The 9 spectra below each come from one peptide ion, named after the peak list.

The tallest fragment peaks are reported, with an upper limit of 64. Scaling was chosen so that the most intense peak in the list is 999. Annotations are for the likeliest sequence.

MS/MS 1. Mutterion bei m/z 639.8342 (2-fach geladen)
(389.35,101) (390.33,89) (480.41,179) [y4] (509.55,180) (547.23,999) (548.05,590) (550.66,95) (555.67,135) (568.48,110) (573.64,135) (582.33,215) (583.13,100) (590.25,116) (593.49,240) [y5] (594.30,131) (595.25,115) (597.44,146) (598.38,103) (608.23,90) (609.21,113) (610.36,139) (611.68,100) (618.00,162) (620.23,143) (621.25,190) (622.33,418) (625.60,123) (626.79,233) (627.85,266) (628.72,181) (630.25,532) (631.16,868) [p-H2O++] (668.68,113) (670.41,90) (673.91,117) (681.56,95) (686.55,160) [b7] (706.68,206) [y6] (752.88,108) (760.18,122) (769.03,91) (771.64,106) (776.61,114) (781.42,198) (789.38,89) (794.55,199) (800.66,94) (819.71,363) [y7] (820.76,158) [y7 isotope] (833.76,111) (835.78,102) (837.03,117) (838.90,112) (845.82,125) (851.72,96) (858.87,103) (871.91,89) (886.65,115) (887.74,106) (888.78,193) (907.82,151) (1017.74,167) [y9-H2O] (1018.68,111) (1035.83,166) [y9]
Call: SGVSELLIM(+15.99)DAK 90%
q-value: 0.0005
Order not shown by the fragments: S1-V3, S4-E5, M9-K12

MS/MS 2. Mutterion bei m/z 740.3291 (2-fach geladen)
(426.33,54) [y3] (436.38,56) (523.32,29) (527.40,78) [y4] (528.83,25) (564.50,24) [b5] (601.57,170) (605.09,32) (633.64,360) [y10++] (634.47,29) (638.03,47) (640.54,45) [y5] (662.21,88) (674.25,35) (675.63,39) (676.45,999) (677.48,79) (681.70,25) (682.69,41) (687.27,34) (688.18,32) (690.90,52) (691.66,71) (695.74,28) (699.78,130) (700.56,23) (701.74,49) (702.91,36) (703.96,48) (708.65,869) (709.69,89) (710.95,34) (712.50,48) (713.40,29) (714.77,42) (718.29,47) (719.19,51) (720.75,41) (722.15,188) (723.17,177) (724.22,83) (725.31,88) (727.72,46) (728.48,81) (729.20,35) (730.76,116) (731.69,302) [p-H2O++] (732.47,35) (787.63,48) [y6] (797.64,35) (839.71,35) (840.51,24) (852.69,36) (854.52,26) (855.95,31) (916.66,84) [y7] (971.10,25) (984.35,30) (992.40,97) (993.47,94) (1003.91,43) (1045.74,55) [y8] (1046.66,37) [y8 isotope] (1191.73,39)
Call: VDGYEEM(+15.99)LTHNR 99%
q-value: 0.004
Organism: Selaginella moellendorffii
Order not shown by the fragments: V1-D2, G3-Y4, H10-R12

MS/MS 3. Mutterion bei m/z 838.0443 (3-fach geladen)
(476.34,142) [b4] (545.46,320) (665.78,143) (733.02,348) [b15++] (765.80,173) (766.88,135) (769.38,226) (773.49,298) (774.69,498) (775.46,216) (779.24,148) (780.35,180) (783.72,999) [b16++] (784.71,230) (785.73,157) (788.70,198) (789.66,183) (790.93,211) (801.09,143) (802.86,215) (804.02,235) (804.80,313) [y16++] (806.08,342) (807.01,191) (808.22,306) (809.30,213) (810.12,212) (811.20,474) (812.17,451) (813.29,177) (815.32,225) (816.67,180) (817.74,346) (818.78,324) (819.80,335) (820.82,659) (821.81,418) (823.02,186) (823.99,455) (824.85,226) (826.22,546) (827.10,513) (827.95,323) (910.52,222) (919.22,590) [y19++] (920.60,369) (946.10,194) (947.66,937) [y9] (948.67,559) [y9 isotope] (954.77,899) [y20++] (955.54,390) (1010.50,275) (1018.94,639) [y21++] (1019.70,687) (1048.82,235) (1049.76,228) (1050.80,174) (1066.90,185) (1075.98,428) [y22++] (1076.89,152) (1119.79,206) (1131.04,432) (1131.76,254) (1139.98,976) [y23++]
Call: SM(+15.99)QLEAGDGSDKGTATPNSTSGQEK 90%
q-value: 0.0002
Organism: Selaginella moellendorffii
Order not shown by the fragments: S1-M2, G7-G9, S10-A15, P17-K25

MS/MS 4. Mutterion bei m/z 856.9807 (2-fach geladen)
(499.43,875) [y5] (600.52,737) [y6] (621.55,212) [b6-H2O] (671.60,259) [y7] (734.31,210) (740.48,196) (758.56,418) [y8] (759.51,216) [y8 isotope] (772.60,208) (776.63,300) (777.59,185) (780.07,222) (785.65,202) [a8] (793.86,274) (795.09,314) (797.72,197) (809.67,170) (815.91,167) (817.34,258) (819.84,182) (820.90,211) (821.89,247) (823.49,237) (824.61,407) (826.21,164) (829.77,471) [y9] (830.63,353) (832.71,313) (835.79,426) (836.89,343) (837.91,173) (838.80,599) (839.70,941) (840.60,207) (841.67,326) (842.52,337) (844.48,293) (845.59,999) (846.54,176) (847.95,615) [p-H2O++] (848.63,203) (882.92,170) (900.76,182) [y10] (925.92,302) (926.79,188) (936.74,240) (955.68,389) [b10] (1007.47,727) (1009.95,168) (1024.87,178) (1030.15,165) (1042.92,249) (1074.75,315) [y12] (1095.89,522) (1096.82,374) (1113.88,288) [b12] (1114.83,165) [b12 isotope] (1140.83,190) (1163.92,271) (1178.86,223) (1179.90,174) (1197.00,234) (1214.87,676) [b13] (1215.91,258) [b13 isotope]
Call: VLVDIVSSAASATPGLGR 90%
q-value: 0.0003
Organism: Selaginella moellendorffii
Order not shown by the fragments: V1-V6, P14-R18

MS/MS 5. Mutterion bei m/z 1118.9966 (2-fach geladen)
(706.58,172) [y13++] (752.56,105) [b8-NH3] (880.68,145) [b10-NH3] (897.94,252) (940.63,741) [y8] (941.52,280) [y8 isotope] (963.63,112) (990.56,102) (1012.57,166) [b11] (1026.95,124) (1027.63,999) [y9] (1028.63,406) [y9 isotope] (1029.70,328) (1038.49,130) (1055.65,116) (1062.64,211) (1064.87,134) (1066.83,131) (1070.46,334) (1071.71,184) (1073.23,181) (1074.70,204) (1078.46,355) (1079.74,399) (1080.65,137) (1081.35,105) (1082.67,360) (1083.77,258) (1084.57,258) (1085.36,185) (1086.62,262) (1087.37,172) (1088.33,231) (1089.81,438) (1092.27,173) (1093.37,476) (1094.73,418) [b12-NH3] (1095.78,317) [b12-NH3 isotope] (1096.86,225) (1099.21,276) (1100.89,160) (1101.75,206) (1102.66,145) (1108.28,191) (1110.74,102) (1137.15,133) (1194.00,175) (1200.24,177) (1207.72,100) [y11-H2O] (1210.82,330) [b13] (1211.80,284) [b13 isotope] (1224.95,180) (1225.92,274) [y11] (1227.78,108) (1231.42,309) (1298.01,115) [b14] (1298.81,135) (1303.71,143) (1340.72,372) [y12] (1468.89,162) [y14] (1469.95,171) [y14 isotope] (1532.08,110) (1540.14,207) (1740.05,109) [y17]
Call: QAVAQAEAGADVVSPSDM(+15.99)M(+15.99)DGR 90%
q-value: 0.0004
Organism: Selaginella moellendorffii
Order not shown by the fragments: Q1-Q5, A6-A8, P15-R22

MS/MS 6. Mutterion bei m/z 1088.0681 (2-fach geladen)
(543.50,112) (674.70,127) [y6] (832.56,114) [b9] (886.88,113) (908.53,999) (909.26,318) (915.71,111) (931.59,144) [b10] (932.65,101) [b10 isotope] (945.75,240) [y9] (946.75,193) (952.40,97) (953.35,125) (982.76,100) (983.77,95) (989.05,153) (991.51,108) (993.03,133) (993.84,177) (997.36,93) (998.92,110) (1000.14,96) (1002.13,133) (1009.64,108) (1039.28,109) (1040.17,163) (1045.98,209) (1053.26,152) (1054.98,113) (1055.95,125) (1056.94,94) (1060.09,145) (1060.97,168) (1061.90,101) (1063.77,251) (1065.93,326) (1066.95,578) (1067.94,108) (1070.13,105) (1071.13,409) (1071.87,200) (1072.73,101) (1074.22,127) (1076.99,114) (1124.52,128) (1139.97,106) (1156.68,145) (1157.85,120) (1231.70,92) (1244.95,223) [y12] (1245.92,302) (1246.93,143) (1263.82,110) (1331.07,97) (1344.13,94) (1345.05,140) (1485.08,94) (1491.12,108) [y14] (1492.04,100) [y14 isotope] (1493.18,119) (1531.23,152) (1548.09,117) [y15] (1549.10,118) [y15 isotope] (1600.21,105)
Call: ASSDPGLGFVGEISAIDTGLIR 90%
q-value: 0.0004
Order not shown by the fragments: A1-L7, G11-I13, S14-I16, D17-R22

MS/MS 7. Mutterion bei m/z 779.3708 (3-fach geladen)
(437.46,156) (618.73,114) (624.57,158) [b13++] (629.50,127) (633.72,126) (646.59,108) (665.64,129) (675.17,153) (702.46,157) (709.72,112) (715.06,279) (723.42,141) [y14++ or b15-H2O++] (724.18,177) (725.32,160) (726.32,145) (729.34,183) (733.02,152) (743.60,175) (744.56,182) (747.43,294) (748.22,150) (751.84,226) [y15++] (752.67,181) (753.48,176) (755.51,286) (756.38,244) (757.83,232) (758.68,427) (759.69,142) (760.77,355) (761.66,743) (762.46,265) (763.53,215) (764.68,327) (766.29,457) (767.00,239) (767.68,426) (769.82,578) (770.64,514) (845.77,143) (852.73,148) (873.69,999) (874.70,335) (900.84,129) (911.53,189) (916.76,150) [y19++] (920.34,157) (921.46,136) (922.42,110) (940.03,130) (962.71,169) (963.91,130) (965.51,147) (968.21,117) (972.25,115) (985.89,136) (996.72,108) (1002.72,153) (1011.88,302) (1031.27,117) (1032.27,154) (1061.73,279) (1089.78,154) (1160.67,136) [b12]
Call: FEEVSAGNGAVVSSEPASVNEEK 99%
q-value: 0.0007
Organism: Selaginella moellendorffii
Order not shown by the fragments: F1-V4, S5-N8, G9-V12, S14-K23

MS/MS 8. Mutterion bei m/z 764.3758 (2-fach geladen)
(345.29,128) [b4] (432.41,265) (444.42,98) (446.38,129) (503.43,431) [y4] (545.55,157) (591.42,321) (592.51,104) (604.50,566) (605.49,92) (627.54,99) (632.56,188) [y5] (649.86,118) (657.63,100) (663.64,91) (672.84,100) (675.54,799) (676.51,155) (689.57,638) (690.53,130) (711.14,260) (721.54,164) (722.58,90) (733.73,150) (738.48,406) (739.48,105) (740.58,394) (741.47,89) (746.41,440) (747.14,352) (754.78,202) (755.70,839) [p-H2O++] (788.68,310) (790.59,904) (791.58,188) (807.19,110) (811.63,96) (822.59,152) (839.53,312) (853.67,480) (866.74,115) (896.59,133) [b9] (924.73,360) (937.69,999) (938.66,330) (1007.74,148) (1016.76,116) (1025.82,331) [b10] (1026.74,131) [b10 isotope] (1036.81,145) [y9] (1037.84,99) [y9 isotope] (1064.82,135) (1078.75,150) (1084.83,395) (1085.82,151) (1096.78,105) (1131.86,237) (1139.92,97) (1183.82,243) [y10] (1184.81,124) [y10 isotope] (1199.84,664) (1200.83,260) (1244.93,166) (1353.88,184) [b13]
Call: SAEGM(+15.99)AAYVESKIR 90%
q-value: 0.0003
Order not shown by the fragments: S1-G4, A6-V9, S11-I13

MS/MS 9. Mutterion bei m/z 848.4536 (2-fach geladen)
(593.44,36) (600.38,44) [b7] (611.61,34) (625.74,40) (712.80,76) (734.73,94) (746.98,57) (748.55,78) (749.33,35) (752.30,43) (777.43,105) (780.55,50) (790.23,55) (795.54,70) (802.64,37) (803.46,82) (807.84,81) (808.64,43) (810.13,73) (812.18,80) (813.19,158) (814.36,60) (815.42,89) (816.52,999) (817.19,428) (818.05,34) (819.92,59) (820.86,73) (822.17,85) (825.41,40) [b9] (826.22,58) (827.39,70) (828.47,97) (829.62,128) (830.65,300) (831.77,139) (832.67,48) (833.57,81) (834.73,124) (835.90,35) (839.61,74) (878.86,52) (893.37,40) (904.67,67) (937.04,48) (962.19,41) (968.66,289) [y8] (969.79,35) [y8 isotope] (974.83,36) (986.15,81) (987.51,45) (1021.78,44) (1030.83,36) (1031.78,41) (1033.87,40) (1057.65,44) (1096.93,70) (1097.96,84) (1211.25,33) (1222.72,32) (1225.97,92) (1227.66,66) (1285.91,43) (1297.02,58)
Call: VTAGAAEKPM(+15.99)ITVTYK 90%
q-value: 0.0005
Organism: Selaginella moellendorffii
Order not shown by the fragments: V1-E7, M10-K16

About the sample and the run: The material is from Selaginella moellendorffii. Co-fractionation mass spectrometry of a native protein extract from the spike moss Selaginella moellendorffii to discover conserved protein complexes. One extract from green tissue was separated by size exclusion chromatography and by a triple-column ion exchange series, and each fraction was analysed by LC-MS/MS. The digest was prepared with trypsin. Measurements were performed with Orbitrap Fusion Lumos as the instrument. Fragments were measured at unit resolution, so match them within 0.5 m/z.